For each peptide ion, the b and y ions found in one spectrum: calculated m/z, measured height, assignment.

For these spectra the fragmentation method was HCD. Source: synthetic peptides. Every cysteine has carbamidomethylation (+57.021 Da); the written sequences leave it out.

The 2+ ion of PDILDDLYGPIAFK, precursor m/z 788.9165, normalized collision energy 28
147.113	374	y1
213.087	907	b2
294.181	380	y2
326.171	999	b3
439.255	176	b4
554.282	308	b5
575.355	168	y5
632.377	528	y6
669.309	230	b6
740.390	156	y13²⁺
782.393	338	b7
795.440	417	y7
908.524	242	y8
1023.551	443	y9
1138.578	648	y10
1251.662	565	y11

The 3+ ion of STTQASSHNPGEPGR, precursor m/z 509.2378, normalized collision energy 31
165.100	20	y3²⁺
175.119	26	y1
189.087	245	b2
306.659	196	y6²⁺
329.193	438	y3
363.680	40	y7²⁺
432.210	103	y8²⁺
458.236	39	y4
475.726	58	y9²⁺
489.230	11	b5
515.257	117	y5
519.242	257	y10²⁺
554.760	725	y11²⁺
612.310	999	y6
618.789	224	y12²⁺
669.313	647	y13²⁺
719.837	27	y14²⁺
726.353	280	y7
863.412	46	y8
914.396	23	b9
950.444	47	y9
1037.476	54	y10
1108.513	66	y11

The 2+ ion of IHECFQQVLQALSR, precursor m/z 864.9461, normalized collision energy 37
175.119	562	y1
251.150	999	b2
262.151	162	y2
375.235	47	y3
380.193	424	b3
446.272	150	y4
540.224	46	b4
574.331	150	y5
687.415	282	y6
786.483	254	y7
808.404	140	y13²⁺
914.542	261	y8
943.409	54	b7
1042.600	299	y9
1189.669	321	y10
1349.699	603	y11
1478.742	712	y12

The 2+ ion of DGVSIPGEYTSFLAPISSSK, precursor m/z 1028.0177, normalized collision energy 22
147.113	5	y1
234.145	8	y2
272.124	80	b3
321.177	14	y3
359.156	103	b4
408.209	35	y4
472.240	145	b5
569.293	15	b6
618.346	219	y6
689.383	101	y7
755.357	33	b8
792.401	999	y15²⁺
802.467	47	y8
848.943	88	y16²⁺
892.459	46	y17²⁺
918.420	18	b9
949.535	24	y9
1036.567	43	y10
1137.615	59	y11
1253.568	9	b12
1300.678	66	y12
1366.652	22	b13
1429.721	11	y13
1437.690	50	b14
1486.742	24	y14
1583.795	814	y15
1696.879	9	y16
1783.911	6	y17

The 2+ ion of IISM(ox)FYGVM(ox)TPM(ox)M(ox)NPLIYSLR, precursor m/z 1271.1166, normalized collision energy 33
175.119	240	y1
227.175	103	b2
288.203	77	y2
314.207	92	b3
375.235	543	y3
461.243	114	b4
538.298	999	y4
608.311	104	b5
651.382	278	y5
683.846	70	y11²⁺
861.519	580	y7
975.562	156	y8
1366.686	362	y11
1467.733	180	y12
1614.769	127	y13

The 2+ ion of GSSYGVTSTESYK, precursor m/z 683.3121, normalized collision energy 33
145.061	85	b2
147.113	92	y1
232.093	53	b3
310.176	130	y2
395.156	28	b4
397.208	292	y3
408.193	8	y7²⁺
452.178	45	b5
457.727	9	y8²⁺
526.251	108	y4
551.246	18	b6
567.769	27	y10²⁺
611.285	3	y11²⁺
627.298	146	y5
652.294	12	b7
714.330	318	y6
739.326	2	b8
815.378	999	y7
914.447	268	y8
969.416	2	b10
971.468	879	y9
1134.531	133	y10
1221.563	41	y11

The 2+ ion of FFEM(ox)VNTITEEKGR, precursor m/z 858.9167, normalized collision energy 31
175.119	68	y1
232.140	183	y2
295.144	356	b2
360.235	175	y3
424.187	214	b3
489.278	150	y4
524.275	36	y9²⁺
571.222	262	b4
573.809	16	y10²⁺
618.321	134	y5
647.327	157	y11²⁺
670.291	63	b5
711.848	245	y12²⁺
719.368	608	y6
785.383	139	y13²⁺
832.452	353	y7
885.381	15	b7
933.500	399	y8
1047.543	999	y9
1146.611	423	y10
1293.647	97	y11
1422.689	66	y12

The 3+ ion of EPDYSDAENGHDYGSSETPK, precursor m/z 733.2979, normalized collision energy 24
244.166	43	y2
560.749	27	y10²⁺
589.260	42	y11²⁺
646.281	74	y12²⁺
707.252	29	b6
710.802	123	y13²⁺
746.321	189	y14²⁺
803.834	468	y15²⁺
847.350	999	y16²⁺
868.405	31	y8
928.882	110	y17²⁺
983.432	43	y9
986.396	121	y18²⁺

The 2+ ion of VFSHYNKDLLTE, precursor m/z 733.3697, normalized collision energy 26
148.060	141	y1
247.144	160	b2
249.108	999	y2
334.176	40	b3
362.192	123	y3
438.722	9	b7²⁺
471.235	146	b4
475.276	31	y4
496.235	139	b8²⁺
552.777	414	b9²⁺
566.785	266	y9²⁺
590.303	14	y5
609.319	544	b10²⁺
610.301	506	y10²⁺
634.298	172	b5
659.843	474	b11²⁺
683.836	145	y11²⁺
718.398	47	y6
748.341	142	b6
832.441	132	y7
876.436	84	b7
991.463	141	b8
995.504	196	y8
1104.547	315	b9
1132.563	49	y9
1217.631	477	b10
1219.595	133	y10
1318.679	16	b11